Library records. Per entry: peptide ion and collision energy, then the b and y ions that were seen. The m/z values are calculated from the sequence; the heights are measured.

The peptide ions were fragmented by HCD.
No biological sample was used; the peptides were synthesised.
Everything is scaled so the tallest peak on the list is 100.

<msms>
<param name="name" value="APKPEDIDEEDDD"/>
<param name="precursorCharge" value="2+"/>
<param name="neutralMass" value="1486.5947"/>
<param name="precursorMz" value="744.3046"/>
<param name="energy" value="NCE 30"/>
<mass>134.045 169.097 249.072 297.192 364.099 394.245 433.716 493.141 498.238 523.287 562.759 620.272 622.184 638.314 677.786 708.786 737.211 751.398 866.425 995.468 1124.511 1191.417 1239.538 1319.512 1354.564</mass>
<rel_int>33 29 100 58 42 4 19 19 25 15 20 34 7 34 38 17 6 85 80 72 67 22 46 10 6</rel_int>
<label>"y1" "b2" "y2" "b3" "y3" "b4" "b8++" "y4" "b9++" "b5" "b10++" "b11++" "y5" "b6" "b12++" "y12++" "y6" "b7" "b8" "b9" "b10" "y10" "b11" "y11" "b12"</label>
</msms>

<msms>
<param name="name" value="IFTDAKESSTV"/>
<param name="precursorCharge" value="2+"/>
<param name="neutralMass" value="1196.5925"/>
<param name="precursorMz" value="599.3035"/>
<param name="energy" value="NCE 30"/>
<mass>118.086 219.134 261.160 362.207 542.761 650.336 721.373 836.400 937.447 979.473 1080.521 1084.516</mass>
<rel_int>12 17 46 7 3 9 19 22 100 4 6 24</rel_int>
<label>"y1" "y2" "b2" "b3" "y10++" "y6" "y7" "y8" "y9" "b9" "b10" "y10"</label>
</msms>

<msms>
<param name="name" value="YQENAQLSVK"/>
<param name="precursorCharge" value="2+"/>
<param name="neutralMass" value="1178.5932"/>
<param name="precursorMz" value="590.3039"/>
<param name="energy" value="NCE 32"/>
<mass>147.113 246.181 292.129 333.213 421.172 446.297 508.772 535.215 574.356 606.252 645.393 734.310 759.436 888.479 1016.537</mass>
<rel_int>16 7 53 26 8 18 5 2 12 3 16 1 32 100 8</rel_int>
<label>"y1" "y2" "b2" "y3" "b3" "y4" "y9++" "b4" "y5" "b5" "y6" "b6" "y7" "y8" "y9"</label>
</msms>

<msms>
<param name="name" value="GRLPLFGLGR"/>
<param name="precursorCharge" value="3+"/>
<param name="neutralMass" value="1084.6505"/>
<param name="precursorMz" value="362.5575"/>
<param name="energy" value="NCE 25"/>
<mass>173.116 175.119 212.637 214.130 232.140 275.161 327.214 342.713 345.224 402.246 424.267 537.351 549.314 662.398 684.419 741.441</mass>
<rel_int>2 7 6 5 17 10 64 2 16 100 3 80 65 4 5 6</rel_int>
<label>"y3++" "y1" "b4++" "b2" "y2" "y5++" "b3" "b6++" "y3" "y4" "b4" "b5" "y5" "y6" "b6" "b7"</label>
</msms>

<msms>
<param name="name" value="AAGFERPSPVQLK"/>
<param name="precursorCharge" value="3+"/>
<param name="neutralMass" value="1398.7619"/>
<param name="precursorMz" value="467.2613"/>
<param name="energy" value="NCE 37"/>
<mass>143.081 147.113 200.103 244.166 260.197 388.255 462.785 527.306 584.377 600.840 629.351 664.870 768.461</mass>
<rel_int>100 98 11 19 58 15 12 21 16 10 53 15 13</rel_int>
<label>"b2" "y1" "b3" "y4++" "y2" "y3" "y8++" "y9++" "y5" "y10++" "y11++" "y12++" "y7"</label>
</msms>

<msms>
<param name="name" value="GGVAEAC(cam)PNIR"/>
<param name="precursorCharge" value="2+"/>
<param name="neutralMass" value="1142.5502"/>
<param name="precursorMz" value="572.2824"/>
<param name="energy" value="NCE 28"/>
<mass>175.119 214.119 285.156 414.198 465.727 485.235 499.299 515.261 645.266 659.329 730.366 859.409 930.446</mass>
<rel_int>6 54 19 9 13 9 55 3 5 59 100 85 57</rel_int>
<label>"y1" "b3" "b4" "b5" "y8++" "b6" "y4" "y9++" "b7" "y5" "y6" "y7" "y8"</label>
</msms>

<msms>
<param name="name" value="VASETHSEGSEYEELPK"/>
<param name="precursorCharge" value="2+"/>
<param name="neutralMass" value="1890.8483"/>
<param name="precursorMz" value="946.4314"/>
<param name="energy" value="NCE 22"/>
<mass>244.166 357.250 486.292 625.294 702.818 703.789 712.326 753.341 768.310 778.398 817.863 824.852 841.369 861.379 896.897 898.390 907.441 994.473 1051.494 1114.465 1180.537 1267.569 1277.528 1404.628 1406.571 1535.613 1648.697</mass>
<rel_int>100 24 9 30 21 8 17 40 27 8 10 12 24 45 16 6 7 6 32 12 12 35 7 26 11 23 70</rel_int>
<label>"y2" "y3" "y4" "b6" "y12++" "b13++" "b7" "y13++" "b14++" "y6" "y14++" "b15++" "b8" "y15++" "y16++" "b9" "y7" "y8" "y9" "b11" "y10" "y11" "b12" "y12" "b13" "b14" "b15"</label>
</msms>